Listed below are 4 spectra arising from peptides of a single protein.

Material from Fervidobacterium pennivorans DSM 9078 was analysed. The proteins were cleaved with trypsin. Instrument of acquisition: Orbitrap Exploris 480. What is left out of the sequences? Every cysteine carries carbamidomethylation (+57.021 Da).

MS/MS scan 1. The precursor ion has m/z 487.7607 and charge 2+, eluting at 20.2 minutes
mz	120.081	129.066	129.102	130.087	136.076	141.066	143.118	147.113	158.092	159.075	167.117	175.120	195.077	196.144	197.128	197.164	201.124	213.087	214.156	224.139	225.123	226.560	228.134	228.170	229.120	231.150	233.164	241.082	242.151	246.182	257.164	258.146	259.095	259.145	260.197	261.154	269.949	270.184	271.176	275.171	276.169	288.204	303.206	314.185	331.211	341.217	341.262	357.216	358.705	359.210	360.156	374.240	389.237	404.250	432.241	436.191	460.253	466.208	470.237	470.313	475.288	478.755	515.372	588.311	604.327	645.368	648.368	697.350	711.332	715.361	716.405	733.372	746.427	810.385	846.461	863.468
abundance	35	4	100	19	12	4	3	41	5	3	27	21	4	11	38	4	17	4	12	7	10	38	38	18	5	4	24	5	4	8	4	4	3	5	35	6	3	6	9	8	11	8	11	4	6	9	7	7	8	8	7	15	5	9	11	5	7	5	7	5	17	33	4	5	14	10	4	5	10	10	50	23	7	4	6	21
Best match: QLEEATGVK (prob. 99%)
Explained peaks: 147.113 (y1 +K); 246.182 (y2 +V); 303.206 (y3 +G); 404.250 (y4 +T); 475.288 (y5 +A); 604.327 (y6 +E); 733.372 (y7 +E); 846.461 (y8 +L); 242.151 (b2 +QL); 129.102 (y1-H2O); 130.087 (y1-NH3); 228.170 (y2-H2O); 715.361 (y7-H2O); 224.139 (b2-H2O); 225.123 (b2-NH3); 711.332 (b7-H2O); 214.156 (a2); 478.755 (prec-H2O²⁺); 258.146 (int. TGV)

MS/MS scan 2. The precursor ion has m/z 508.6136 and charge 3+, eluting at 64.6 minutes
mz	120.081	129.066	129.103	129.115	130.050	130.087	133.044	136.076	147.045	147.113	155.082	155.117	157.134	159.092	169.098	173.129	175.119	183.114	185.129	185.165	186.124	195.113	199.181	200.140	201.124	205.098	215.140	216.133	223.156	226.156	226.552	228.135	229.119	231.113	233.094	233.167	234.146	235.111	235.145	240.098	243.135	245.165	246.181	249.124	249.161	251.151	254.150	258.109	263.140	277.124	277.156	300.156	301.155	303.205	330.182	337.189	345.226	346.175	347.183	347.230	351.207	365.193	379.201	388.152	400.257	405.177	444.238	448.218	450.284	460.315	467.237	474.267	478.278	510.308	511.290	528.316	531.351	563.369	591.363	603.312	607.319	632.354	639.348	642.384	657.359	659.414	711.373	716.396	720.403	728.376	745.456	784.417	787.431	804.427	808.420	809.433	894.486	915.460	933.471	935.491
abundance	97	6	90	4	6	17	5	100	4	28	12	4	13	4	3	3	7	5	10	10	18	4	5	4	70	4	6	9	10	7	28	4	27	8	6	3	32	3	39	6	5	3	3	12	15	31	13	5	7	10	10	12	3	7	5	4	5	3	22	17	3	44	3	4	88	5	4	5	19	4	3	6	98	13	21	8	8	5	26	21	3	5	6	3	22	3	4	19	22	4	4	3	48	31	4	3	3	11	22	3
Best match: HLNLLEFEQPGVK (prob. 99%)
Explained peaks: 147.113 (y1 +K); 246.181 (y2 +V); 303.205 (y3 +G); 400.257 (y4 +P); 528.316 (y5 +Q); 657.359 (y6 +E); 804.427 (y7 +F); 933.471 (y8 +E); 467.237 (y8²⁺); 251.151 (b2 +HL); 365.193 (b3 +N); 478.278 (b4 +L); 591.363 (b5 +L); 720.403 (b6 +E); 129.103 (y1-H2O); 130.087 (y1-NH3); 511.290 (y5-NH3); 639.348 (y6-H2O); 915.460 (y8-H2O); 347.183 (b3-H2O); 223.156 (a2); 450.284 (a4); 563.369 (a5); 155.082 (int. PG); 200.140 (int. LN-CO); 215.140 (int. LE-CO); 228.135 (int. LN); 240.098 (int. EQ-H2O); 243.135 (int. LE); 254.150 (int. PGV); 258.109 (int. EQ); 405.177 (int. FEQ); 120.081 (immonium F)

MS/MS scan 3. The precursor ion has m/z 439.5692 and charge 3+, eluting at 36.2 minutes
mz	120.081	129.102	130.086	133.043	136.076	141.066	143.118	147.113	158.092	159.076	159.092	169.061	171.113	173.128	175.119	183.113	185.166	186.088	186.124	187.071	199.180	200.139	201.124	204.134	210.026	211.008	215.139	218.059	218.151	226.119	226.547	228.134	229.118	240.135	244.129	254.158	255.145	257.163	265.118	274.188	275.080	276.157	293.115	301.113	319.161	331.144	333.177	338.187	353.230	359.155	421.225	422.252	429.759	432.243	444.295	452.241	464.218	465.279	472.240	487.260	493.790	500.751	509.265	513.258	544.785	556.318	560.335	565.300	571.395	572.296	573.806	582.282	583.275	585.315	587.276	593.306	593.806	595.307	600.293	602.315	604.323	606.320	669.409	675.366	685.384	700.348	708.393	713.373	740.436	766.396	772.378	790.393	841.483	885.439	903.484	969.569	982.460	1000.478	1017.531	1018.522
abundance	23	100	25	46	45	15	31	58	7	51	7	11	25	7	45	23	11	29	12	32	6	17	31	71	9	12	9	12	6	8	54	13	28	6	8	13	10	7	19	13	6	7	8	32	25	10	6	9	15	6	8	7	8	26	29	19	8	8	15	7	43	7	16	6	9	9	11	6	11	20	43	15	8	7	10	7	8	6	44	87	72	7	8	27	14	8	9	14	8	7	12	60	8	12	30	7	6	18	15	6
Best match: RPVCSICGIVR (prob. 99%)
Explained peaks: 175.119 (y1 +R); 274.188 (y2 +V); 444.295 (y4 +GI); 604.323 (y5 +C); 254.158 (b2 +RP); 353.230 (b3 +V); 513.258 (b4 +C); 600.293 (b5 +S); 713.373 (b6 +I); 158.092 (y1-NH3); 257.163 (y2-NH3); 572.296 (y10-NH3²⁺); 582.282 (b5-H2O); 583.275 (b5-NH3); 685.384 (a6); 133.043 (immonium C(cam))
Probably mixed in: IDANLDDKIDGK, 3+, precursor 439.56. Ions: 147.113 (y1); 204.134 (y2); 229.118 (b2); 319.161 (y3); 432.243 (y4); 675.366 (y6); 790.393 (y7); 903.484 (y8)

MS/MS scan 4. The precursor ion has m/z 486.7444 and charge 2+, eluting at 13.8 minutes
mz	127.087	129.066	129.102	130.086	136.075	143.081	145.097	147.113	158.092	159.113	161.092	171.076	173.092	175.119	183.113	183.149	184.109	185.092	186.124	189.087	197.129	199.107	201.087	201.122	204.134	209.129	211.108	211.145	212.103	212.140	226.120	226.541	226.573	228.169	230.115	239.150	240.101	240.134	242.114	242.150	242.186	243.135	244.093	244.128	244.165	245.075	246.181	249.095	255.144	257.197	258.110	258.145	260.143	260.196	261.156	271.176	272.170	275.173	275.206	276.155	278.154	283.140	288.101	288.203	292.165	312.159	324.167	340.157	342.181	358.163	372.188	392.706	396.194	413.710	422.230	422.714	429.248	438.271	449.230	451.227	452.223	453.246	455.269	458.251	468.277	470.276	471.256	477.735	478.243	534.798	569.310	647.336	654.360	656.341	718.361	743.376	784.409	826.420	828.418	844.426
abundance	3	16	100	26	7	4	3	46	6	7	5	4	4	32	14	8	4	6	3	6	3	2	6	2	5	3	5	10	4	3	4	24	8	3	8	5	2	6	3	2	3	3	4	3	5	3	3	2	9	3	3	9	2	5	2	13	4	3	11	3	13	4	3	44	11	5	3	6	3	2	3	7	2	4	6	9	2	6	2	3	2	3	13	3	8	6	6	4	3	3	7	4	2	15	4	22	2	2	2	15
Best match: GATSSMYKK (prob. 99%)
Explained peaks: 147.113 (y1 +K); 275.206 (y2 +K); 438.271 (y3 +Y); 569.310 (y4 +M); 656.341 (y5 +S); 743.376 (y6 +S); 372.188 (y6²⁺); 844.426 (y7 +T); 422.714 (y7²⁺); 129.066 (b2 +GA); 230.115 (b3 +T); 129.102 (y1-H2O); 130.086 (y1-NH3); 257.197 (y2-H2O); 826.420 (y7-H2O); 413.710 (y7-H2O²⁺); 449.230 (y8-H2O²⁺); 212.103 (b3-H2O); 477.735 (prec-H2O²⁺); 136.075 (immonium Y)

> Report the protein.
TIGR00269 family protein (Ferpe_1290, H9UCX7).

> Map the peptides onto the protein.
QLEEATGVK (94-102), RPVCSICGIVR (126-136), GATSSMYKK (227-235), HLNLLEFEQPGVK (236-248).

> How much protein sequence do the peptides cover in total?
42 out of 303 residues (14%).